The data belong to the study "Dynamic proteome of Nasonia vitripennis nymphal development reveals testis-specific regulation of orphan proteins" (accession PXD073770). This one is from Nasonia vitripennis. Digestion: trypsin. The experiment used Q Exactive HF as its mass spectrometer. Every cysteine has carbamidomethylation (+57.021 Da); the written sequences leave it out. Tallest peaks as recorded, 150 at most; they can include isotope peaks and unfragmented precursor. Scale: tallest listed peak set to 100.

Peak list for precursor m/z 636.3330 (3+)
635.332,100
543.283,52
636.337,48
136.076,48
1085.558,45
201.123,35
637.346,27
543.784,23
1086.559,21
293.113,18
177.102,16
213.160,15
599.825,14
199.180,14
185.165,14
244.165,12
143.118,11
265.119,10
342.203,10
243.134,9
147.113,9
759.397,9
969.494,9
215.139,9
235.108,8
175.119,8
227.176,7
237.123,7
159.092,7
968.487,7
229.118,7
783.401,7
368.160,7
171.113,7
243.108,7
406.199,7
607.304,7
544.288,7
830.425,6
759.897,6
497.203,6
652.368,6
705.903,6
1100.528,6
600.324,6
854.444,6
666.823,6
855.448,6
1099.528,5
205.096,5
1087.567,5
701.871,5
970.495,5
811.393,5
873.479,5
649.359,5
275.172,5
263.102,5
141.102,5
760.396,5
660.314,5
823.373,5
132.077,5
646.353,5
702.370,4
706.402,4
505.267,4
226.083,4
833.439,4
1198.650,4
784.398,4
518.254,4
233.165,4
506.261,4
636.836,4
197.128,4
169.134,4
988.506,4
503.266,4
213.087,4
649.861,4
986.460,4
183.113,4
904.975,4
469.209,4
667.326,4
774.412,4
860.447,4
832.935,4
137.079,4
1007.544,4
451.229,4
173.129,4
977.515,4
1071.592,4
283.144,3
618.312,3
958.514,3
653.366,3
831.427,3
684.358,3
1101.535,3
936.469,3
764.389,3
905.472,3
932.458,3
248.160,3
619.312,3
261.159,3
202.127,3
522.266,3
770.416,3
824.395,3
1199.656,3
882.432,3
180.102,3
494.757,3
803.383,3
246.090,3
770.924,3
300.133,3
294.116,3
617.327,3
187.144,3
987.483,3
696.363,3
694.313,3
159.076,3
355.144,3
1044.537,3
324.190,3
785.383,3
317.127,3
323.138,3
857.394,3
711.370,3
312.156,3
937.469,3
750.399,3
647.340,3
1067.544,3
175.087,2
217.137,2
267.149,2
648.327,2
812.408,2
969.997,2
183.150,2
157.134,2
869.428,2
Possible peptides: {"GFYEIVIPDVQKQDAGK": 0.99}
Monoisotopic mass: 1905.9836 Da; Precursor error: -3.4 ppm; Explained intensity: 40%
Interpreted peaks:
m/z 136.076: Y immonium
m/z 137.079: Y immonium+i
m/z 147.113: y1
m/z 177.102: a2
m/z 205.096: b2
m/z 275.172: y3
m/z 312.156: int PDV
m/z 324.190: int EIV-H2O
m/z 342.203: int EIV
m/z 368.160: b3
m/z 406.199: int YEI
m/z 469.209: a4
m/z 494.757: y9²⁺
m/z 497.203: b4
m/z 505.267: int YEIV
m/z 518.254: y5
m/z 543.283: y10²⁺
m/z 543.784: y10²⁺+i
m/z 544.288: y10²⁺+2i
m/z 599.825: y11²⁺
m/z 600.324: y11²⁺+i
m/z 617.327: y16³⁺
m/z 636.337: precursor³⁺
m/z 646.353: y6
m/z 649.359: y12²⁺
m/z 649.861: y12²⁺+i
m/z 696.363: int PDVQKQ
m/z 705.903: y13²⁺
m/z 706.402: y13²⁺+i
m/z 750.399: b13-H2O²⁺
m/z 759.397: b13²⁺
m/z 759.897: b13²⁺+i
m/z 760.396: b13²⁺+2i
m/z 770.416: y14²⁺
m/z 770.924: y14²⁺+i
m/z 774.412: y7
m/z 873.479: y8
m/z 988.506: y9
m/z 1067.544: y10-H2O
m/z 1085.558: y10
m/z 1086.559: y10+i
m/z 1087.567: y10+2i
m/z 1198.650: y11
m/z 1199.656: y11+i